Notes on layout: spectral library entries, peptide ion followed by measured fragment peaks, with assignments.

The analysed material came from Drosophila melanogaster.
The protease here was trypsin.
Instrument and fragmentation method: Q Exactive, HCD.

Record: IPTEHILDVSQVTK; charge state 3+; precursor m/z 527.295
(889.497,1.00) "y8";(465.209,0.98) "int(PTEH)";
(578.292,0.95) "b5";(776.414,0.84) "y7";
(248.160,0.77) "y2";(733.895,0.76) "y13++";
(110.072,0.72) "imm(H)";(562.318,0.58) "y5";
(129.102,0.52) "y1-H2O";(136.076,0.50);
(147.113,0.49) "y1";(120.081,0.41);
(661.388,0.36) "y6";(570.325,0.33) "y10++";
(368.155,0.32) "int(TEH)";(403.705,0.32);
(1002.585,0.32) "y9";(267.108,0.30) "int(EH)";
(550.297,0.27) "a5";(130.086,0.27) "y1-NH3";
(437.213,0.26);(251.149,0.26) "int(HI)";
(347.229,0.25) "y3";(101.071,0.24) "imm(Q)";
(691.379,0.24) "b6";(806.407,0.23);
(173.128,0.23) "int(VT-CO)";(685.374,0.23) "y12++";
(143.082,0.23);(201.123,0.22) "int(VT)";
(216.097,0.21) "int(SQ)";(489.933,0.21) "y13+++ isotope";
(175.119,0.20);(169.133,0.19);
(378.141,0.17);(935.471,0.17);
(171.113,0.17) "int(PT-CO)";(244.165,0.16);
(396.153,0.16);(183.149,0.15) "a2";
(905.463,0.15);(481.240,0.15) "int(TEHI)";
(230.150,0.15) "y2-H2O";(223.155,0.15) "int(HI-CO)";
(199.180,0.14);(475.285,0.14) "y4";
(489.601,0.14) "y13+++";(328.150,0.14) "int(PTE)";
(1003.573,0.14);(690.353,0.13);
(315.165,0.13) "int(VSQ)";(458.262,0.13) "y4-NH3";
(384.723,0.12);(341.217,0.12);
(181.097,0.12) "int(PT-H2O)";(187.107,0.12) "int(VS)";
(636.443,0.12);(1139.629,0.12);
(384.222,0.12);(430.190,0.12) "int(DVSQ)";
(310.139,0.12) "int(PTE-H2O)";(211.144,0.12) "b2";
(346.191,0.11) "b6++";(199.108,0.11) "int(PT)";
(1120.554,0.11);(788.401,0.11);
(253.117,0.11);(529.260,0.11);
(480.665,0.11);(689.332,0.11);
(229.119,0.11) "int(LD)";(272.171,0.11);
(340.640,0.11);(447.199,0.11);
(486.748,0.10);(1102.540,0.10);
(340.139,0.10);(725.390,0.10) "y13-H2O++ isotope";
(380.192,0.10) "int(EHI)";(211.120,0.10);
(724.889,0.10) "y13-H2O++";(289.650,0.10) "b5++";
(249.098,0.09) "int(EH-H2O)";(197.128,0.09);
(233.109,0.09);(453.242,0.09);
(120.170,0.09);(560.279,0.08) "b5-H2O";
(709.354,0.08);(974.484,0.08);
(339.168,0.08);(120.147,0.08);
(332.195,0.08);(239.113,0.08) "int(EH-CO)";
(614.344,0.08);(102.055,0.08) "imm(E)";
(187.144,0.08);(767.438,0.08);
(561.289,0.08);(275.653,0.07)
Posterior probability: 0.99

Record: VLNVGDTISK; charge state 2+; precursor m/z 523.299
(185.165,1.00) "a2";(833.436,0.56) "y8";
(620.324,0.49) "y6";(213.160,0.40) "b2";
(234.145,0.29) "y2";(719.393,0.24) "y7";
(327.202,0.21) "b3";(186.123,0.21) "int(NV-CO)";
(173.128,0.20) "int(IS-CO)";(136.076,0.19);
(129.102,0.18) "y1-H2O";(448.275,0.18) "y4";
(816.410,0.15) "y8-NH3";(228.134,0.14) "int(LN)";
(120.081,0.12);(147.113,0.12) "y1";
(274.103,0.11) "int(GDT)";(201.124,0.10) "int(IS)";
(110.072,0.09);(175.119,0.09);
(214.118,0.09) "int(NV)";(347.228,0.08) "y3";
(254.126,0.08);(487.211,0.07);
(143.118,0.07);(216.134,0.07) "y2-H2O";
(143.081,0.07);(183.113,0.07) "int(IS-H2O)";
(364.160,0.07);(563.302,0.06) "y5";
(102.055,0.06);(130.086,0.06) "y1-NH3";
(946.513,0.06) "y9";(169.097,0.06);
(171.149,0.05);(913.512,0.05);
(253.118,0.05);(583.275,0.05);
(438.271,0.05);(369.176,0.05);
(187.144,0.05) "int(TI-CO)";(256.093,0.05) "int(GDT-H2O)";
(171.112,0.04);(282.181,0.04);
(469.203,0.04);(582.287,0.04);
(600.295,0.04);(565.263,0.04);
(386.166,0.04) "int(NVGD)";(387.185,0.04) "int(GDTI)";
(396.200,0.04);(200.139,0.04) "int(LN-CO)";
(128.071,0.04);(199.144,0.04);
(141.102,0.03);(572.300,0.03);
(101.071,0.03);(470.190,0.03);
(217.081,0.03) "int(DT)";(705.343,0.03);
(590.732,0.03);(428.285,0.03);
(930.489,0.03) "y9-NH3 isotope";(211.107,0.03);
(464.201,0.03);(506.237,0.03);
(199.180,0.03);(373.171,0.03) "int(VGDT)";
(602.317,0.03) "y6-H2O";(458.259,0.03);
(233.164,0.03);(929.485,0.03) "y9-NH3";
(301.059,0.03);(161.092,0.03);
(302.171,0.03) "int(TIS)";(452.177,0.03);
(341.218,0.03);(215.138,0.03) "int(TI)";
(480.341,0.03);(554.297,0.03);
(189.086,0.03) "int(DT-CO)";(170.092,0.03);
(167.081,0.03);(115.087,0.03);
(729.376,0.03);(244.166,0.03);
(272.122,0.02) "int(VGD)";(757.437,0.02);
(171.077,0.02);(551.243,0.02);
(246.156,0.02);(692.312,0.02);
(272.172,0.02);(398.275,0.02);
(221.105,0.02);(327.166,0.02);
(127.087,0.02);(169.133,0.02);
(480.429,0.02);(111.044,0.02)
Posterior probability: 0.99

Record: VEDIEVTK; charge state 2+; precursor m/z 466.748
(201.123,1.00) "a2";(704.382,0.43) "y6";
(229.118,0.42) "b2";(358.161,0.36) "int(EDI)";
(248.160,0.34) "y2";(833.424,0.32) "y7";
(129.102,0.29) "y1-H2O";(347.228,0.28) "y3";
(102.055,0.22) "imm(E)";(147.113,0.21) "y1";
(120.081,0.17);(476.271,0.16) "y4";
(589.355,0.15) "y5";(487.203,0.13) "int(EDIE)";
(130.086,0.13) "y1-NH3";(110.072,0.12);
(234.145,0.12);(419.203,0.10);
(183.113,0.10);(245.077,0.09) "int(ED)";
(173.128,0.08);(136.076,0.08);
(344.145,0.08) "b3";(457.229,0.08) "b4";
(815.415,0.08) "y7-H2O";(340.150,0.07) "int(EDI-H2O)";
(312.152,0.07);(310.098,0.07);
(230.150,0.07) "y2-H2O";(243.133,0.07) "int(IE)";
(175.119,0.06);(458.265,0.06) "y4-H2O";
(533.285,0.06);(101.071,0.06);
(558.277,0.05) "a5";(330.166,0.05) "int(EVT)";
(469.189,0.05);(128.107,0.05);
(586.272,0.04) "b5";(143.081,0.04);
(358.207,0.04);(579.238,0.04);
(287.149,0.04);(226.118,0.04);
(561.316,0.03);(462.255,0.03);
(660.392,0.03);(216.135,0.03);
(314.171,0.03);(171.149,0.03);
(459.208,0.03);(197.129,0.03);
(791.352,0.03);(129.066,0.03);
(212.104,0.03);(115.087,0.03);
(211.108,0.02) "b2-H2O";(450.195,0.02);
(199.144,0.02);(551.243,0.02);
(158.093,0.02);(215.139,0.02) "int(IE-CO)";
(644.315,0.02);(240.098,0.02);
(138.091,0.02);(304.176,0.02);
(156.102,0.02);(892.402,0.02);
(227.066,0.02) "int(ED-H2O)";(329.219,0.02) "y3-H2O";
(278.129,0.02);(686.373,0.02) "y6-H2O";
(650.308,0.02);(215.102,0.02);
(210.106,0.02);(282.119,0.02);
(187.144,0.02);(490.260,0.02);
(112.088,0.02);(441.199,0.02);
(473.184,0.02);(169.097,0.02);
(199.071,0.02);(252.109,0.02);
(678.304,0.02);(272.135,0.02);
(261.157,0.02);(266.124,0.02);
(294.144,0.02);(207.113,0.02);
(267.144,0.02);(469.247,0.02);
(608.271,0.02);(155.081,0.02);
(130.096,0.02);(669.313,0.02);
(393.152,0.02);(480.645,0.01);
(195.076,0.01);(185.128,0.01)
Posterior probability: 0.90

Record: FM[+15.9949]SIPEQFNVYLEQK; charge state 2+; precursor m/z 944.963
(214.086,1.00);(364.132,0.92) "b3-H2O";
(136.076,0.78) "imm(Y)";(120.081,0.74) "imm(F)";
(295.111,0.71) "b2";(382.143,0.61) "b3";
(1394.694,0.59) "y11";(159.092,0.51);
(110.072,0.43);(173.128,0.39);
(129.102,0.37) "y1-H2O";(201.123,0.34);
(355.161,0.29) "int(PEQ)";(169.133,0.27);
(147.113,0.25) "y1";(101.071,0.24) "imm(Q)";
(680.365,0.24) "y5";(197.129,0.23);
(715.337,0.21) "int(PEQFNV)";(449.223,0.21);
(477.216,0.20) "b4-H2O";(229.118,0.19);
(187.107,0.19);(130.087,0.18) "y1-NH3";
(175.119,0.18);(893.484,0.17);
(653.296,0.17);(318.144,0.17) "b3-CH4SO";
(215.139,0.17);(102.055,0.16) "imm(E)";
(155.080,0.16);(227.102,0.16);
(159.112,0.15);(485.247,0.15);
(130.065,0.15);(927.459,0.15);
(233.128,0.14);(690.358,0.14);
(249.159,0.14);(616.271,0.13) "int(PEQFN)";
(401.242,0.12);(851.430,0.12);
(878.400,0.12);(284.160,0.12);
(231.113,0.12) "b2-CH4SO";(244.166,0.12);
(282.181,0.12);(199.107,0.12);
(467.235,0.12);(517.299,0.12) "y4";
(185.092,0.11);(1040.526,0.11);
(319.160,0.11);(613.324,0.11);
(217.082,0.11);(129.066,0.11);
(157.097,0.10);(278.084,0.10);
(698.314,0.10);(243.108,0.10);
(1396.677,0.10);(675.278,0.10);
(991.471,0.10);(283.142,0.10);
(202.083,0.10);(386.203,0.10) "y3-H2O";
(252.108,0.10);(261.123,0.10);
(187.144,0.10);(486.243,0.09);
(169.097,0.09);(183.113,0.09);
(143.081,0.09);(258.146,0.09) "y2-NH3";
(300.133,0.09);(243.134,0.09);
(253.117,0.09);(115.087,0.09);
(183.149,0.09);(861.379,0.09);
(185.165,0.08);(199.071,0.08);
(928.449,0.08);(225.123,0.08);
(577.270,0.08);(599.249,0.08);
(825.442,0.08);(346.122,0.08);
(502.226,0.08) "int(PEQF)";(266.150,0.08);
(1119.575,0.08);(480.565,0.08);
(282.145,0.08);(1377.658,0.08) "y11-NH3";
(258.109,0.08);(687.340,0.07);
(684.332,0.07);(686.332,0.07);
(275.171,0.07) "y2";(216.098,0.07)
Posterior probability: 0.99

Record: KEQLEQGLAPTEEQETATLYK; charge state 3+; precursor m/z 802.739
(997.532,1.00) "b9";(813.409,0.75) "b7";
(310.176,0.63) "y2";(129.102,0.59) "y1-H2O";
(705.344,0.57) "y12++";(926.494,0.55) "b8";
(696.401,0.48);(825.434,0.47) "y7";
(147.113,0.46) "y1";(1409.678,0.45) "y12";
(355.160,0.42);(171.113,0.42) "int(GL)";
(617.333,0.40);(1082.530,0.40) "y9";
(173.128,0.37);(953.497,0.37) "y8";
(524.308,0.36) "y4";(310.139,0.35) "int(PTE-H2O)";
(199.108,0.35) "int(PT)";(337.150,0.35);
(518.265,0.34);(888.478,0.33);
(136.076,0.32) "imm(Y)";(272.172,0.30);
(1211.577,0.30) "y10";(589.337,0.30);
(553.335,0.30);(383.155,0.28);
(181.097,0.28) "int(PT-H2O)";(354.176,0.28);
(101.071,0.27) "imm(Q)";(130.086,0.27) "y1-NH3";
(595.344,0.27) "y5";(258.108,0.26) "int(EQ)";
(693.304,0.25);(1312.631,0.25) "y11";
(457.190,0.24) "int(PTEE)";(423.260,0.24) "y3";
(628.331,0.23) "b5";(328.149,0.21) "int(PTE)";
(382.170,0.21);(240.097,0.20) "int(EQ-H2O)";
(201.123,0.19);(371.235,0.18);
(247.111,0.18);(283.103,0.18);
(1087.519,0.18);(263.139,0.17);
(980.538,0.17);(936.470,0.17) "y8-NH3";
(234.145,0.17);(585.251,0.16) "int(PTEEQ)";
(756.384,0.16) "b6";(213.087,0.16) "int(TE-H2O)";
(175.119,0.16);(102.055,0.15) "imm(E)";
(143.082,0.14);(407.208,0.14) "b7++";
(1174.554,0.14);(241.081,0.14);
(1112.439,0.14);(500.258,0.13);
(986.474,0.13);(592.248,0.13);
(909.485,0.13);(898.506,0.13);
(714.293,0.13) "int(PTEEQE)";(197.103,0.12);
(499.284,0.12) "b4";(796.391,0.12) "b7-NH3";
(120.081,0.12);(187.107,0.12);
(253.117,0.12);(1322.616,0.12);
(740.859,0.12) "y13++";(353.182,0.12) "int(EQL-H2O)";
(696.837,0.12);(231.097,0.12) "int(TE)";
(1064.523,0.12) "y9-H2O";(371.192,0.11) "int(EQL)";
(325.153,0.11);(697.392,0.11);
(336.166,0.11);(315.169,0.11);
(129.066,0.11);(1391.671,0.11) "y12-H2O";
(610.321,0.11) "b5-H2O";(979.530,0.10) "b9-H2O";
(599.323,0.10);(1193.561,0.10) "y10-H2O";
(1323.597,0.10);(477.232,0.10);
(978.386,0.10);(159.092,0.10);
(504.247,0.10);(987.463,0.10);
(386.206,0.10) "b3";(110.072,0.09);
(365.147,0.09);(600.339,0.09) "a5"
Posterior probability: 0.99